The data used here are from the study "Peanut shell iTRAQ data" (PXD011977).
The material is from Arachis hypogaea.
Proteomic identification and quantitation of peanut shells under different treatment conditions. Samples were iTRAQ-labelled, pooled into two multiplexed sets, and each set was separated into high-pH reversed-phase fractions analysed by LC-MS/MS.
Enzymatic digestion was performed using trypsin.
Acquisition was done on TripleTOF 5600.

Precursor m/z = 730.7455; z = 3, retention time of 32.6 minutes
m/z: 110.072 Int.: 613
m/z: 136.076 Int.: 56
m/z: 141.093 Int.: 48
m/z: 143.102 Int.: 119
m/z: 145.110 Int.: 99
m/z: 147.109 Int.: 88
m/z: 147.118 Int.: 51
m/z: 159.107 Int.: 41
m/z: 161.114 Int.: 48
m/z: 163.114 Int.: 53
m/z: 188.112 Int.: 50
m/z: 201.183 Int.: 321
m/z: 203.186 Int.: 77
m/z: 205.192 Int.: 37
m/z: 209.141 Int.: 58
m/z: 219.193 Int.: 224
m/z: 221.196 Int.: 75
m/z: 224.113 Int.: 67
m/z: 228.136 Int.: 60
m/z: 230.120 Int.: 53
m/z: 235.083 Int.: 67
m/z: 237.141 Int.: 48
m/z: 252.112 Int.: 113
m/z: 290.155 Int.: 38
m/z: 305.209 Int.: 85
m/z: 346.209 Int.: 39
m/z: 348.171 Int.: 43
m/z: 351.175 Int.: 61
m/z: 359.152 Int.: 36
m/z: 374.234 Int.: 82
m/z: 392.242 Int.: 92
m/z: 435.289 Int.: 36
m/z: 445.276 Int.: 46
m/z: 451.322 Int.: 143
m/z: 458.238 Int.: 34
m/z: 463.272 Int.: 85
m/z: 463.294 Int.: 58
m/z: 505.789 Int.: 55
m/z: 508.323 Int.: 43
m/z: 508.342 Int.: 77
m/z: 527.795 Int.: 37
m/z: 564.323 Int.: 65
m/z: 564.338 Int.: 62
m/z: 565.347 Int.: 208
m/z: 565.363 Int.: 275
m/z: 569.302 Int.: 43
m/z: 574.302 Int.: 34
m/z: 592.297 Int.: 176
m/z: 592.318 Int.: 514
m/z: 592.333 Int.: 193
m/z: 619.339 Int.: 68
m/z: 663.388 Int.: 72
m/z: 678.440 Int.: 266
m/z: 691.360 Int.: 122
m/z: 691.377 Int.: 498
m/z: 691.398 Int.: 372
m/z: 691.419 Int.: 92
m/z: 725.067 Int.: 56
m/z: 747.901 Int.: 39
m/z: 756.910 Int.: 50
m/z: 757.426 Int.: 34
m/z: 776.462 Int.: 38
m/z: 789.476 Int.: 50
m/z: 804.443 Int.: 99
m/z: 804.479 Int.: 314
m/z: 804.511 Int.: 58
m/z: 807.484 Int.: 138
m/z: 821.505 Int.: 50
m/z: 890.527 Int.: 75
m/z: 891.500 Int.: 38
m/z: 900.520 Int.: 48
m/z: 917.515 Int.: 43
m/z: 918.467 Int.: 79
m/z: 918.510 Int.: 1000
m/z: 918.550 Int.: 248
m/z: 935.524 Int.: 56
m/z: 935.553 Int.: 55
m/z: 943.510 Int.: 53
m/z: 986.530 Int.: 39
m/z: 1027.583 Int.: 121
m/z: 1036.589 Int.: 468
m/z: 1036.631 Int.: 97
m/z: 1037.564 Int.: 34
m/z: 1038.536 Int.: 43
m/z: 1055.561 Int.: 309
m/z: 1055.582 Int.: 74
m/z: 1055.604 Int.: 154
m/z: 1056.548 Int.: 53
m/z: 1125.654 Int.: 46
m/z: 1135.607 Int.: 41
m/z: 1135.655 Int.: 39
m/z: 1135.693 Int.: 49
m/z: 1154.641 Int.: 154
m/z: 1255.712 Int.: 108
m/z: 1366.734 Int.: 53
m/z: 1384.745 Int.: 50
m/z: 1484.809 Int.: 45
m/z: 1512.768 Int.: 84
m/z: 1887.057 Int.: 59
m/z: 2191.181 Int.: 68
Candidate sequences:
#1 [+304.2054]-SAEVINHVTQELGGK[+304.2054]	99%
Elemental formula: C81[13C]14H160N26[15N]2O30
Precursor mass error: -5.4 ppm
Intensity explained: 51%
Backbone bonds with an ion: 13 of 14
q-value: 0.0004
Protein: Lactoylglutathione lyase (Ahy_A04g021207, A0A445DJL0)
Species: Arachis hypogaea
Fragment matches: 110.072 imm. H, 228.136 internal IN, 351.175 internal NHV, 392.242 b1, 435.289 a2, 445.276 b2-18, 451.322 y1, 508.342 y2, 564.323 a3, 565.363 y3, 592.318 b3, 619.339 b9-18(2+), 678.440 y4, 691.398 b4, 725.067 precursor-17(3+), 747.901 b11-18(2+), 756.910 b11(2+), 789.476 y5-18, 804.443 b12-18(2+), 804.479 b5, 807.484 y5, 890.527 a6, 891.500 y14-17(2+), 900.520 b6-18, 918.510 b6, 935.553 y6, 1027.583 a7, 1036.589 y7, 1037.564 b7-18, 1038.536 b7-17, 1055.582 b7, 1135.655 y8, 1154.641 b8, 1255.712 b9, 1366.734 b10-17, 1484.809 a11, 1512.768 b11